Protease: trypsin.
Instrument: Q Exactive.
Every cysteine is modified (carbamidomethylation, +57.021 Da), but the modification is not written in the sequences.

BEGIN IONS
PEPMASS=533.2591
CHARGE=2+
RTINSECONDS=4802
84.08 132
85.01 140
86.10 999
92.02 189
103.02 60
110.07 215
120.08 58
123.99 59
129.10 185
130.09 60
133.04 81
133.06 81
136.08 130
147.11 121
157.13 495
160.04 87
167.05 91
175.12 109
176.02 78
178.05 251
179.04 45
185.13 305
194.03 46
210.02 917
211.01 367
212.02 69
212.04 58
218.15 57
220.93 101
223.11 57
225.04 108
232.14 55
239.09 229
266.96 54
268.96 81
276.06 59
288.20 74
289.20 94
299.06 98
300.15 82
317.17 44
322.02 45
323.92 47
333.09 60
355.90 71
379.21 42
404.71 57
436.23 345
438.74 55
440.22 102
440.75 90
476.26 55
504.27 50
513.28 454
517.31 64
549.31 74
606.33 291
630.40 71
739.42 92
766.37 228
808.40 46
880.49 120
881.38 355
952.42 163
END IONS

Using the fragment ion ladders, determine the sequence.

With a charge of 2+, the precursor at m/z 533.2591 amounts to 1064.504 Da as a neutral molecule.

The y ions, taken from the C-terminus, build up from water plus a proton (19.018):
y1 175.12: +156.10 = R
y2 232.14: +57.02 = G
y3 379.21: +147.07 = F
y4 436.23: +57.02 = G
y5 549.31: +113.08 = L/I
y6 606.33: +57.02 = G
y7 766.37: +160.04 = C(+57.02)
y8 881.38: +115.01 = D
y9 952.42: +71.04 = A
What remains between the final y ion and the whole peptide (MH+)? 113.09 = L/I

b series from the N-terminal end, starting value H+ (1.007):
b2 185.13: +184.12 = a gap (could be A + L/I, in either order)
b3 300.15: +115.02 = D

Record: peptide LADCGIGFGR, matched; mass 1064.507 Da, calculated. These steps cannot tell L from I.

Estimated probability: 99%
Marked peaks:
86.10  imm(L/I)
157.13  a(2)
881.38  y(8)
436.23  y(4)
185.13  b(2)
606.33  y(6)
766.37  y(7)
952.42  y(9)
175.12  y(1)
300.15  b(3)
133.04  imm(C(cam))
549.31  y(5)
333.09  internal-DCG
120.08  imm(F)
232.14  y(2)
379.21  y(3)